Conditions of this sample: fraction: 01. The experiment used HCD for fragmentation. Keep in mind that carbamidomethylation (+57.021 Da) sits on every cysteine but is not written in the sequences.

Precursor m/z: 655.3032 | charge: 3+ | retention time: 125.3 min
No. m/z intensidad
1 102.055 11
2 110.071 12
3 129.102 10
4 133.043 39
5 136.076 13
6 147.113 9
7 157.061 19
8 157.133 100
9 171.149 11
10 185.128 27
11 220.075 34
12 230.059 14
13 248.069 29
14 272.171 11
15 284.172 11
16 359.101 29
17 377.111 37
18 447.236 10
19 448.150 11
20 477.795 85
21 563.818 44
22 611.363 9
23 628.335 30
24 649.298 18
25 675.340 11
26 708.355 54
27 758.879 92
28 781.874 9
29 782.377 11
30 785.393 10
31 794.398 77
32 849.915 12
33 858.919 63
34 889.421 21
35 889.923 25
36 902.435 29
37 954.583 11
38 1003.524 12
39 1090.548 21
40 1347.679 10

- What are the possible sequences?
  1. CSEATCEGN[+0.9840]NVISLRPR (prob. 98%)

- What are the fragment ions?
  102.06 = Imm-E; 133.04 = a1; 220.08 = a2; 230.06 = b2-H2O; 248.07 = b2; 272.17 = y2; 359.10 = b3-H2O; 377.11 = b3; 448.15 = b4; 477.80 = y8^2+; 563.82 = y10^2+; 611.36 = y5-NH3; 628.34 = y11^2+; 649.30 = prec-H2O^3+; 708.36 = y12^2+; 758.88 = y13^2+; 785.39 = y14-H2O^2+; 794.40 = y14^2+; 849.92 = y15-H2O^2+; 858.92 = y15^2+; 902.44 = y16^2+; 954.58 = y8

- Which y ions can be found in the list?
  y2, y8, y10, y11, y12, y13, y14, y15 and y16.